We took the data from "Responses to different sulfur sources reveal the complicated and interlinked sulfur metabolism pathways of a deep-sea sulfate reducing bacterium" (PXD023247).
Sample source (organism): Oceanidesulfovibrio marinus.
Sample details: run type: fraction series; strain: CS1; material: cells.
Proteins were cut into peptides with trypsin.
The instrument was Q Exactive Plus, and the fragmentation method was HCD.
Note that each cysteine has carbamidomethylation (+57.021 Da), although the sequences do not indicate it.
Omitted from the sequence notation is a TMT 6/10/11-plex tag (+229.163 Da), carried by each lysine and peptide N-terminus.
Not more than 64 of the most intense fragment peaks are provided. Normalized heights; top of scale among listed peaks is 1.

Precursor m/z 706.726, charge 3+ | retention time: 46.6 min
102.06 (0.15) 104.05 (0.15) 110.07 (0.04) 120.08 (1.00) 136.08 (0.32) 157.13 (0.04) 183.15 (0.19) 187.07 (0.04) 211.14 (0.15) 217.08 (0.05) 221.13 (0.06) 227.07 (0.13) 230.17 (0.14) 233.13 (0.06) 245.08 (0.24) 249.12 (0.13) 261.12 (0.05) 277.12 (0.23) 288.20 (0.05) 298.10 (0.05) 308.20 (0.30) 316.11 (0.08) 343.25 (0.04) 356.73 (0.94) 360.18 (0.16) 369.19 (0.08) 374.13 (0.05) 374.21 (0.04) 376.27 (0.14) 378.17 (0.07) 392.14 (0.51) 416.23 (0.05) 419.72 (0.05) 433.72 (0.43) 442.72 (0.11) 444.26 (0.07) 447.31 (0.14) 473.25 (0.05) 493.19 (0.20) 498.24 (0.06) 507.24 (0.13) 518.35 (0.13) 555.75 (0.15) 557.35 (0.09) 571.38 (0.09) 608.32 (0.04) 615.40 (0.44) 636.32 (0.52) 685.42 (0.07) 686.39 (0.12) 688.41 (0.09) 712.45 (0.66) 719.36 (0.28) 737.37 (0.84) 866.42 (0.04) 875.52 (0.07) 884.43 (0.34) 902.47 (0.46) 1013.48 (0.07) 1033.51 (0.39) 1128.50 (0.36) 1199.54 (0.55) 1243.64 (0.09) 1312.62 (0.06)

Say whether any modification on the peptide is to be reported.
Nope.

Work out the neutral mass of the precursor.
Evaluating 3 × (m/z − 1.00728) gives 2117.156 Da.

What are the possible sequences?
1. DVIETDMPIYPPAAK (0.99)

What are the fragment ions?
  102.06 Imm-E
  104.05 Imm-M
  136.08 Imm-Y
  230.17 cleaved tag
  308.20 y4++
  356.73 y5++
  374.21 internal-PIY
  376.27 y1
  444.26 b2
  447.31 y2
  518.35 y3
  557.35 b3
  615.40 y4
  686.39 b4
  712.45 y5
  875.52 y6
  902.47 b6
  1033.51 b7
  1243.64 b9

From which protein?
Phosphoenolpyruvate carboxykinase (ATP) (E8L03_05660, A0ABX6NCW6), residues 50 to 64; the same sequence is also encoded elsewhere (other genes: 1).

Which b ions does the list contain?
b2, b3, b4, b6, b7 and b9.

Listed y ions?
y1, y2, y3, y4, y5 and y6.